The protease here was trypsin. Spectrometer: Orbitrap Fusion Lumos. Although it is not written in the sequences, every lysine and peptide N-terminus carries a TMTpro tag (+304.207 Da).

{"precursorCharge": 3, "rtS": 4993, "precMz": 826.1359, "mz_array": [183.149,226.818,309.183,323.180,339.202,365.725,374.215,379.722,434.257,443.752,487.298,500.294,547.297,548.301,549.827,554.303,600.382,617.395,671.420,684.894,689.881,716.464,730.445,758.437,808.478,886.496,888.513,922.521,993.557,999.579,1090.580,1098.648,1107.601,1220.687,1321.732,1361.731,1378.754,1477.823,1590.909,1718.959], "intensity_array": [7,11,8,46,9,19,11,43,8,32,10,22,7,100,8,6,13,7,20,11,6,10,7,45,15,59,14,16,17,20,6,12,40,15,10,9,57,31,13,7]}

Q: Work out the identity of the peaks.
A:
* 374.215 = y(3) +AQR
* 487.298 = y(4) +L
* 600.382 = y(5) +L
* 671.420 = y(6) +A
* 808.478 = y(7) +H
* 922.521 = y(8) +N
* 993.557 = y(9) +A
* 1107.601 = y(10) +N
* 554.303 = y(10)++
* 1220.687 = y(11) +I
* 1321.732 = y(12) +T
* 1378.754 = y(13) +G
* 689.881 = y(13)++
* 1477.823 = y(14) +V
* 1590.909 = y(15) +I
* 1718.959 = y(16) +Q
* 434.257 = b(1) +E
* 548.301 = b(2) +N
* 758.437 = b(4) +PL
* 886.496 = b(5) +Q
* 999.579 = b(6) +I
* 1098.648 = b(7) +V
* 1090.580 = y(10)-NH3
* 1361.731 = y(13)-NH3
* 730.445 = a(4)
* 339.202 = int. PLQ

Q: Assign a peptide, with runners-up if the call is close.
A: ENPLQIVGTINANHALLAQR (prob. 99%)

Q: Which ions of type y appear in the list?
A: y3, y4, y5, y6, y7, y8, y9, y10, y11, y12, y13, y14, y15 and y16.

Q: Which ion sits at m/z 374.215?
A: The signal at m/z 374.215 is annotated y(3): the last 3 residues (AQR), charge 1+.

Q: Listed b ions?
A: b1, b2, b4, b5, b6 and b7.